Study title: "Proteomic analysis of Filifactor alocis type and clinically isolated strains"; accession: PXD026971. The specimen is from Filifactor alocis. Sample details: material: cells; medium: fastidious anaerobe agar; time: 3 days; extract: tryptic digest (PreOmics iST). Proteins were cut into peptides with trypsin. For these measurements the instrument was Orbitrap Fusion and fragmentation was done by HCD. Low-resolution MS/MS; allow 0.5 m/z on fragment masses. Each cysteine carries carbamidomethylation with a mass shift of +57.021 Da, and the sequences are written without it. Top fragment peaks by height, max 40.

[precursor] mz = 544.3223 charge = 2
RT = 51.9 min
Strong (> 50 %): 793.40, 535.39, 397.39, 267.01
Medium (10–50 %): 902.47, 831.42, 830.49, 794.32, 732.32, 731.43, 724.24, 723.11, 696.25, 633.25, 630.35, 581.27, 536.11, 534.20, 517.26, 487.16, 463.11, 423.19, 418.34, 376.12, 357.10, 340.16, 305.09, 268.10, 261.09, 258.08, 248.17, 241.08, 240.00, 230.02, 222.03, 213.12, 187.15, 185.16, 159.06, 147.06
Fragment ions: 147.06 is y1, 230.02 is a2, 240.00 is b2-H2O, 248.17 is y2, 258.08 is b2, 340.16 is b3-NH3, 357.10 is b3, 418.34 is y4, 517.26 is y5, 535.39 is p-H2O++, 630.35 is y6, 731.43 is y7, 830.49 is y8
Hits:
- QEVTLVAVTK: 99%
Elemental formula: C48H86N12O16; Cleavages seen: 7 of 9; Source protein: Pyridoxal phosphate homeostasis protein (HMPREF0389_01068, D6GQU3); Protein positions: 25-34; Neutral mass: 1086.630 Da; Order taken from the database: Q1-E2, A7-V8